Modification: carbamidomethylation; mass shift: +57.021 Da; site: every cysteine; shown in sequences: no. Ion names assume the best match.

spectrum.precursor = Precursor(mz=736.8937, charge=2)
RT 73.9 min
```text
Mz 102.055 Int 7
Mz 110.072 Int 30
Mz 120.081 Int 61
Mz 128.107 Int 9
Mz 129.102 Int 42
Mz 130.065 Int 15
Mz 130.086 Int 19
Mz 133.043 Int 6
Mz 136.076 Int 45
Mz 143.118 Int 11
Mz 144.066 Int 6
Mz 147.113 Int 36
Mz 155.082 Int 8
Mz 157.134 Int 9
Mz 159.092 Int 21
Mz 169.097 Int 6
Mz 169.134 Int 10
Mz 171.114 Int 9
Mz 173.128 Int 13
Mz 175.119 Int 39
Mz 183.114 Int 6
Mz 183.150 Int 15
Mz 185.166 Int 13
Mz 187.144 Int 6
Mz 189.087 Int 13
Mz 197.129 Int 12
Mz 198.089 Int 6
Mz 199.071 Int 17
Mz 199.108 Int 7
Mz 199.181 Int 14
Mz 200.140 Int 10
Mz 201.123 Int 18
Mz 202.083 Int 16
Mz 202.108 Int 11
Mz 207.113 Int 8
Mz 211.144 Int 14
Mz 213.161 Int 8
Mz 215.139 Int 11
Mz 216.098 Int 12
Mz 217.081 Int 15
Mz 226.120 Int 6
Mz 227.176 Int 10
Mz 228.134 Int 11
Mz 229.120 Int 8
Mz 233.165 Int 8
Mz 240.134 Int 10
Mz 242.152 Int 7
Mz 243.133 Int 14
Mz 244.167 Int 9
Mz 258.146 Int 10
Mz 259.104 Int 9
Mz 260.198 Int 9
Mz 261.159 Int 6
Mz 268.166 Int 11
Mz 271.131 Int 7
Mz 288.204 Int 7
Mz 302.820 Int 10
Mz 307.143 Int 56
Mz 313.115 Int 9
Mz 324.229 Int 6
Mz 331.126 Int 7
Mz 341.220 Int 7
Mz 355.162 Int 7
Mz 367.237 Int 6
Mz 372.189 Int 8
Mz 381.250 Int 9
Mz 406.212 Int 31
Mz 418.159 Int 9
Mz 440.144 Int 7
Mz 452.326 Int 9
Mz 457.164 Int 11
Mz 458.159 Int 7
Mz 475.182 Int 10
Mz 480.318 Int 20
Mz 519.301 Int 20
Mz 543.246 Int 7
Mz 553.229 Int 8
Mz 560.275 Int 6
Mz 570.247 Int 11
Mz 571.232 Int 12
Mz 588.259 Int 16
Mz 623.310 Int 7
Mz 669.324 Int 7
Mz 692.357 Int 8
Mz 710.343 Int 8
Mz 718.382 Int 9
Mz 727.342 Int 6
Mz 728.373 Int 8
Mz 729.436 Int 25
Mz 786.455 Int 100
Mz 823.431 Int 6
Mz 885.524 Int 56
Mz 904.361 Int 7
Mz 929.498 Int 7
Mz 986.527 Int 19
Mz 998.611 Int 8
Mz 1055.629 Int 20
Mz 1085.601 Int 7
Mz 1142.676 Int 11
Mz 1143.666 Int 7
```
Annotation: 786.455 is y7 | 885.524 is y8 | 307.143 is y2 | 129.102 is y1-H2O | 147.113 is y1 | 406.212 is y3 | 729.436 is y6 | 519.301 is y4 | 1055.629 is y10 | 130.086 is y1-NH3 | 199.071 is b2-H2O | 588.259 is b6 | 217.081 is b2 | 189.087 is a2 | 571.232 is b6-NH3 | 570.247 is b6-H2O | 457.164 is b5-H2O | 268.166 is internal GPL | 1142.676 is y11 | 258.146 is internal SGL | 240.134 is internal SGL-H2O | 475.182 is b5 | 418.159 is b4 | 259.104 is internal NSG | 313.115 is b3-H2O | 381.250 is internal GPLL | 998.611 is y9 | 728.373 is p-NH3++ | 372.189 is internal NSGL | 331.126 is b3 | 669.324 is b7-H2O | 458.159 is b5-NH3 | 133.043 is immonium C(cam) | 324.229 is internal PLL | 367.237 is internal LVGP
Peptide: DTNSGLVGPLLVCK
Certainty: 99%
Runners-up: none found
Modifications: only the fixed ones
Calculated mass: 1471.7705 Da
Intensity explained: 46%
Bonds covered: 11 of 13
From protein: Hephaestin (Heph, Q9Z0Z4)
Position in protein: 547-560
Observed mass: 1471.773 Da

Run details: Sample organism: Mus musculus. Sample details: strain: C57BL/6; material: jejunum enterocytes. Proteolysis: trypsin. Tandem mass spectra were obtained by HCD.